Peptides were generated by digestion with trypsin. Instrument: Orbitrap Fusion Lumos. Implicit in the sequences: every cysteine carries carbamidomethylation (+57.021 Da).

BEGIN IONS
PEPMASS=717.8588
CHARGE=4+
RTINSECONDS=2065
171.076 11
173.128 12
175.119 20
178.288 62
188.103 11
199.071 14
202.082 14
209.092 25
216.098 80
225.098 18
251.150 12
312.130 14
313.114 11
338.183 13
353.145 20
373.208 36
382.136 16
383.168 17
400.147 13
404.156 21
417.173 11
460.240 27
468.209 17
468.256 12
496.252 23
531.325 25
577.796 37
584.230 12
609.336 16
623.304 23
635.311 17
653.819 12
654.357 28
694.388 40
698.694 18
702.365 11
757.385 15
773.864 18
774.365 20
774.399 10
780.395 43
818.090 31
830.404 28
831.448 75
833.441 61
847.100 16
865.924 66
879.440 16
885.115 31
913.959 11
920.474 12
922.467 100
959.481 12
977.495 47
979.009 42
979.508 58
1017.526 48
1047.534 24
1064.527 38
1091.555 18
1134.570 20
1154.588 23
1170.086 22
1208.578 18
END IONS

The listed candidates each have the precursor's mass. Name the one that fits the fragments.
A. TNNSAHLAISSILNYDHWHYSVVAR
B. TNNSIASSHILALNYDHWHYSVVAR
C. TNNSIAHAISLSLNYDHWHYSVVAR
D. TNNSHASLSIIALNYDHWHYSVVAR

Candidate B: TNNSIASSHILALNYDHWHYSVVAR. Count the b and y ions that match: 16 for A, 23 for B, 19 for C and 18 for D.

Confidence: 0.99
Peaks accounted for:
922.467 y15(2+)
216.098 b2
831.448 y7
865.924 y14(2+)
979.508 y16(2+) 13C
1017.526 y8
780.395 y20(3+)
979.009 y16(2+)
694.388 y6
577.796 y9(2+)
818.090 y21(3+)
885.115 y23(3+)
830.404 y13(2+)
531.325 y5
1047.534 y17(2+)
1154.588 y9
1170.086 y20(2+)
1134.570 y19(2+)
774.365 y12(2+) 13C
175.119 y1
698.694 y17(3+)
225.098 internal-SH
773.864 y12(2+)
383.168 internal-ASSH
635.311 y10(2+)
847.100 y22(3+)
312.130 b3-H2O
199.071 b2-NH3
202.082 internal-NS
338.183 internal-SHI
400.147 b4-NH3
251.150 internal-HI
188.103 a2
313.114 b3-NH3
417.173 b4
913.959 y15-NH3(2+)